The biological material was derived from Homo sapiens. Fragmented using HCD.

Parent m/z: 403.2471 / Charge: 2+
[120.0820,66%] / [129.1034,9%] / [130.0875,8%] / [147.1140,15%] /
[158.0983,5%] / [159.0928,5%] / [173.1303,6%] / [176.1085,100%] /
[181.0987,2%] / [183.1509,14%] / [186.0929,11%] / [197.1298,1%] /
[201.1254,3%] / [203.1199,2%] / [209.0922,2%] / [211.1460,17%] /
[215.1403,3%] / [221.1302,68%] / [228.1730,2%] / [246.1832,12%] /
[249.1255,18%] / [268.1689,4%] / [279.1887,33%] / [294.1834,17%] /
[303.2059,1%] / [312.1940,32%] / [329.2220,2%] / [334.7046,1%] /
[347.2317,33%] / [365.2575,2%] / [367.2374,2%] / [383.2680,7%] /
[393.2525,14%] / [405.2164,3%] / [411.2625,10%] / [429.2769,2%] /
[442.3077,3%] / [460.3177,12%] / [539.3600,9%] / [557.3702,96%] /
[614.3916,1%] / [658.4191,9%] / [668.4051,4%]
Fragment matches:
120.0820	imm F
129.1034	y1-H2O+
130.0875	y1-NH3+
147.1140	y1+
173.1303	internal-TV-CO
183.1509	internal-PL-CO
197.1298	internal-LT-H2O
201.1254	internal-TV
211.1460	internal-PL
215.1403	internal-LT
221.1302	a2+
228.1730	y2-H2O+
246.1832	y2+
249.1255	b2+
279.1887	y5++
294.1834	internal-TPL-H2O
312.1940	internal-TPL
329.2220	y3-H2O+
347.2317	y3+
411.2625	internal-PLTV
442.3077	y4-H2O+
460.3177	y4+
539.3600	y5-H2O+
557.3702	y5+
658.4191	y6+
Possible identities: {"FTPLTVK": "99%"}
Mods: none
Formula: C39H64N8O10
Monoisotopic mass: 804.4745 Da
Share of listed intensity explained: 75%
Backbone bonds with an ion: 6 of 6
Source protein: Eukaryotic translation initiation factor 3 subunit F (EIF3F, O00303)
Protein's organism: Homo sapiens
Residues whose order the peaks leave open: none